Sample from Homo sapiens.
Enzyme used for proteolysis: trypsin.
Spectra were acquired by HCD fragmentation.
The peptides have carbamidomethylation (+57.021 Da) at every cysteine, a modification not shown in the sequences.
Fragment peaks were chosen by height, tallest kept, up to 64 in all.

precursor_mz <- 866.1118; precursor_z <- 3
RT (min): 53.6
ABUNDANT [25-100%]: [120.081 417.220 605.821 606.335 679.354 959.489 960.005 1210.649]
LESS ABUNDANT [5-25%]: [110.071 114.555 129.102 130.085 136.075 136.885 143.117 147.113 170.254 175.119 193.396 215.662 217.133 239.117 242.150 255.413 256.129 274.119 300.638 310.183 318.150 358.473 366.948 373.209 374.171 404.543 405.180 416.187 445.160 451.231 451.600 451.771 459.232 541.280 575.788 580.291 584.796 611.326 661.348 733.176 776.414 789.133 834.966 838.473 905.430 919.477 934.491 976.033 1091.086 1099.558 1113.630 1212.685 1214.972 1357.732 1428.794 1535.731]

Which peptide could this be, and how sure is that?
(+42.01)-M(+15.99)KVYVPTGFSAFPFELLHTPEK
ID confidence: almost certain, 99%

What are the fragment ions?
110.07	Imm-H
120.08	Imm-F
129.10	y1-18
130.09	y1-17
136.08	Imm-Y
147.11	y1
239.12	int(HT)
256.13	int(PTG)
318.15	b2
373.21	y3
374.17	int(PFE)
417.22	b3
459.23	b8-17^2+
541.28	b9^2+
575.79	b10-18^2+
580.29	b4
584.80	b10^2+
605.82	y10^2+
611.33	y5
661.35	b5-18
679.35	b5
776.41	b6
934.49	b8
959.49	y17^2+
1210.65	y10
1357.73	y11

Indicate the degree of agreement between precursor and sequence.
The theoretical value, m/z 866.1101, yields a relative error of +2.0 ppm.

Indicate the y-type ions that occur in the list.
y1, y3, y5, y10, y11 and y17.

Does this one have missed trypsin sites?
1, located after K2.